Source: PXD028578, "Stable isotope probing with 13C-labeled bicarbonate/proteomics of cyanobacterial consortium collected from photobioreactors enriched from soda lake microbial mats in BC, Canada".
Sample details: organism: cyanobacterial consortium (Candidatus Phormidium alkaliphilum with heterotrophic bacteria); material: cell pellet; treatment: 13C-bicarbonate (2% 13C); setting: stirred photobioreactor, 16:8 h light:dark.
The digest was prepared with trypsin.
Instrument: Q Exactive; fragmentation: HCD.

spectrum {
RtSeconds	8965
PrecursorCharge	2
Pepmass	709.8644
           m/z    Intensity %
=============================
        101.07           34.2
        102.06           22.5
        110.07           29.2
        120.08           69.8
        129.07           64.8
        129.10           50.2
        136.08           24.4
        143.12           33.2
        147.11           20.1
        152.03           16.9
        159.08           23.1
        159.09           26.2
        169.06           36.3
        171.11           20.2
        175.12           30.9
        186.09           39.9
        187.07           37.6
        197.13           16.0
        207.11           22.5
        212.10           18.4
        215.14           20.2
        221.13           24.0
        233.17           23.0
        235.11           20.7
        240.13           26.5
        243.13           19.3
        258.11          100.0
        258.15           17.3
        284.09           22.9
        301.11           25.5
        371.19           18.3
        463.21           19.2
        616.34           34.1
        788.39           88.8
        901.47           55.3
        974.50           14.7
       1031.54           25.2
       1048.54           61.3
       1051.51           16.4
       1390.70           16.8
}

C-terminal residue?
Residue: arginine (R).

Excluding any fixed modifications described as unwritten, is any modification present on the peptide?
No, none to report.

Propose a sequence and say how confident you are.
GAEIFIGDLAQER
How sure: near certain

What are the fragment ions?
y1 175.12
y5 616.34
y7 788.39
y8 901.47
y9 1048.54
b2 129.07
b3 258.11
b4 371.19
a2 101.07
internal IG-CO 143.12
internal IG 171.11
internal EI-CO 215.14
internal EI 243.13
E immonium 102.06
F immonium 120.08

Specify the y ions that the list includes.
y1, y5, y7, y8 and y9.

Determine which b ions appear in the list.
b2, b3 and b4.